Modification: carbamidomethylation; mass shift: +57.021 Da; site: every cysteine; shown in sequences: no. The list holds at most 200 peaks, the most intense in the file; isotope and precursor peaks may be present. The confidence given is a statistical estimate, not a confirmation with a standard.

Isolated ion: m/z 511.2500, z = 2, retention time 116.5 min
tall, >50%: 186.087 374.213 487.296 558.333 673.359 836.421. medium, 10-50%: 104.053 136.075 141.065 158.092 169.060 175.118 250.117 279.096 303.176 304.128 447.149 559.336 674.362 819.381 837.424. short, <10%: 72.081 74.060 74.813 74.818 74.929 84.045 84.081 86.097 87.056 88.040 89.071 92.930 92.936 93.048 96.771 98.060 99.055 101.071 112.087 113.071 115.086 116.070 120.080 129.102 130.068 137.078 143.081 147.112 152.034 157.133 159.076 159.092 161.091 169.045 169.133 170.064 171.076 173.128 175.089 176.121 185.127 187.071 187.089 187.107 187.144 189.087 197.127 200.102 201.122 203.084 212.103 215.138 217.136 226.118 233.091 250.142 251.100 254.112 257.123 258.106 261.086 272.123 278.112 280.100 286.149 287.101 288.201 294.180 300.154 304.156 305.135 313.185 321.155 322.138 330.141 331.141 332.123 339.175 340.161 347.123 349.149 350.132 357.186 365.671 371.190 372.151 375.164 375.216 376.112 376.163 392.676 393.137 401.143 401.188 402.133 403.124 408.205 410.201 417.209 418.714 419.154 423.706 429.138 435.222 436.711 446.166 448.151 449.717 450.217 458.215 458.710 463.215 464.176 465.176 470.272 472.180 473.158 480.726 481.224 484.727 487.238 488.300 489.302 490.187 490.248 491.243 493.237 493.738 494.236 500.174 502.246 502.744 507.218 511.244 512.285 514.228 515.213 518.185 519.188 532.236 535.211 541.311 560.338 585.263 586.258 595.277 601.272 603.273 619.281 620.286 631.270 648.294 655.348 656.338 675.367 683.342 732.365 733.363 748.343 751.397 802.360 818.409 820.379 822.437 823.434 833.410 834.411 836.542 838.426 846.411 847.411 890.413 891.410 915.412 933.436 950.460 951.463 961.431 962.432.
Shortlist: not identified
Observed mass: 1020.485 Da

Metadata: The sample: organism: Synechococcus; treatment: cyanophage infection. Proteolytic enzyme: trypsin. Instrument used: Q Exactive. Fragmentation used: HCD.